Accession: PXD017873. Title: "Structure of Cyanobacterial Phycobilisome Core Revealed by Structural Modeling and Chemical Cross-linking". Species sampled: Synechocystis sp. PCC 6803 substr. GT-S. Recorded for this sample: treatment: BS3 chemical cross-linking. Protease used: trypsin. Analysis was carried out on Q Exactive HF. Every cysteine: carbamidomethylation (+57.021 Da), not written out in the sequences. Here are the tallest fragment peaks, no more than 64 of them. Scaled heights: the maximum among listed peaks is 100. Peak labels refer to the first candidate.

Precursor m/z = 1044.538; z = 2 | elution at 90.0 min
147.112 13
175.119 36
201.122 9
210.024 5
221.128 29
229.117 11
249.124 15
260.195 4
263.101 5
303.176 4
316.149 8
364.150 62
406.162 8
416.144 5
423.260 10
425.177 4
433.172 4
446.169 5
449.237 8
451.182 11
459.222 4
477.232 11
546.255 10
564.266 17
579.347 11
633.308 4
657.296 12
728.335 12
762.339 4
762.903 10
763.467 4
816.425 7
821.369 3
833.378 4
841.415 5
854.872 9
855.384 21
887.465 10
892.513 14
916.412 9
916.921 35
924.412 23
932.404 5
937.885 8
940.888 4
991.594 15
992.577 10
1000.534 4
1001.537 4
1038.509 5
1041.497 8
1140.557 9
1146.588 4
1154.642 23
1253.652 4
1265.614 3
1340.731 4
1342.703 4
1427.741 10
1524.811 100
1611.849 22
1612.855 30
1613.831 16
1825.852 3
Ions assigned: 147.112 y1 +K; 260.195 y2 +I; 423.260 y3 +Y; 579.347 y4 +K[Formyl]; 763.467 y6 +AL; 892.513 y7 +E; 991.594 y8 +V; 1154.642 y9 +Y; 1340.731 y10 +W; 1427.741 y11 +S; 1524.811 y12 +P; 762.903 y12^2+; 1611.849 y13 +S; 249.124 b2 +TF; 364.150 b3 +D; 477.232 b4 +L; 564.266 b5 +S; 459.222 b4-H2O; 546.255 b5-H2O; 916.412 b8-H2O; 221.128 a2; 449.237 a4; 201.122 int LS; 229.117 int DL; 263.101 int FD; 316.149 int DLS; 1612.855 y13 isotope
What it could be:
  TFDLSPSWYVEALK[Formyl]YIK	high, 90%
Calculated mass: 2087.0615 Da; Intensity explained: 59%; Source protein: C-phycocyanin alpha subunit (cpcA, Q54715); Protein positions: 121-137; Species: Synechocystis sp.; Observed mass: 2087.061 Da